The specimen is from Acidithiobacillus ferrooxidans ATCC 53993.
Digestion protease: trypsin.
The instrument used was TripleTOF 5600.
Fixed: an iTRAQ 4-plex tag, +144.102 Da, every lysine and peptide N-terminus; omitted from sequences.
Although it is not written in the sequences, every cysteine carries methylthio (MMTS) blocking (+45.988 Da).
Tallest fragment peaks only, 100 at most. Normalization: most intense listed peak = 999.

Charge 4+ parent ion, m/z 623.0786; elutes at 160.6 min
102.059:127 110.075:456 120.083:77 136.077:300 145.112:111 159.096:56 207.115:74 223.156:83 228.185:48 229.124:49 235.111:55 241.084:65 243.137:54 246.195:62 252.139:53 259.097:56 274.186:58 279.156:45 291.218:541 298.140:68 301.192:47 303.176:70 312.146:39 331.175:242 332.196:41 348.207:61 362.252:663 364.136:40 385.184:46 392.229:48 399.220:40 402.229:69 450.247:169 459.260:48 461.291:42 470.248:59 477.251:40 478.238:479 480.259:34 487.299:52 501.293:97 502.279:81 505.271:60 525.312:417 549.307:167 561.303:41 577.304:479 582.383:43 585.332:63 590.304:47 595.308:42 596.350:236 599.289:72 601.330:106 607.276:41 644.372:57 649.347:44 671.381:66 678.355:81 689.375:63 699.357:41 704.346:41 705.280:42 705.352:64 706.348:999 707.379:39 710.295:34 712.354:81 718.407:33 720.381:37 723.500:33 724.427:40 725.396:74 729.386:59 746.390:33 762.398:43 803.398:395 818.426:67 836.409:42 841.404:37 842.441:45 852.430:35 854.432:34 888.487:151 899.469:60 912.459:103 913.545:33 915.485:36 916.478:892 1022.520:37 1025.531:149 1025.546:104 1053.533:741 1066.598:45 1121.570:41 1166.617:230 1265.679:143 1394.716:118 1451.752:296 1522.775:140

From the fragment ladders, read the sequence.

In neutral form, the 4+ precursor at m/z 623.0786 has a mass of 2488.285 Da.

From the C-terminus, the y series, with water plus one proton (19.018) as its origin:
y1 291.218: +272.200 = K(+144.10)
y2 362.252: +71.034 = A
y3 525.312: +163.060 = Y
y4 596.350: +71.038 = A
y5 725.396: +129.046 = E
y6 854.432: +129.036 = E
MH+ minus the last y ion: 1634.86 = an unassigned stretch

b ladder from the N-terminus, baseline proton = 1.007:
b? 331.175: +330.168 = a gap that may be W, or A + D, or E + G, after taking off the terminal +144.10 (this step gives no order)
b? 478.238: +147.063 = F
b? 577.304: +99.066 = V
b? 706.348: +129.044 = E
b? 803.398: +97.050 = P
b? 916.478: +113.080 = L/I
b? 1053.533: +137.055 = H
b? 1166.617: +113.084 = L/I
b? 1265.679: +99.062 = V
b? 1394.716: +129.037 = E
b? 1451.752: +57.036 = G
b? 1522.775: +71.023 = A

b 1522.775 plus y 854.432 differs from the neutral mass plus two protons by 113.09 = L/I

Combined: {330.168}FVEPLHLVEGALEEAYAK. These steps give only the mass of each gap. Leu and Ile weigh the same, so both are written L.

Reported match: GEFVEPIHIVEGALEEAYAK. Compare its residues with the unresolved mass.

[iTRAQ4plex]-GE accounts for the 330.168 gap (calc. 330.166).
The peptide's calculated mass is 2488.309 Da.

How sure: 99%
Marked peaks: F immonium at 120.083 | Y immonium at 136.077 | y1-NH3 at 274.186 | y1 at 291.218 | a2 at 303.176 | b2 at 331.175 | y2 at 362.252 | int IVEG at 399.220 | a3 at 450.247 | b3 at 478.238 | y3 at 525.312 | a4 at 549.307 | b4 at 577.304 | y4 at 596.350 | a5 at 678.355 | b5 at 706.348 | y5-H2O at 707.379 | y18 3+ at 720.381 | y5 at 725.396 | b6 at 803.398 | b14 2+ at 818.426 | y6-H2O at 836.409 | y6 at 854.432 | a7 at 888.487 | b7 at 916.478 | a8 at 1025.546 | b8 at 1053.533 | b9 at 1166.617 | b10 at 1265.679 | b11 at 1394.716 | b12 at 1451.752 | b13 at 1522.775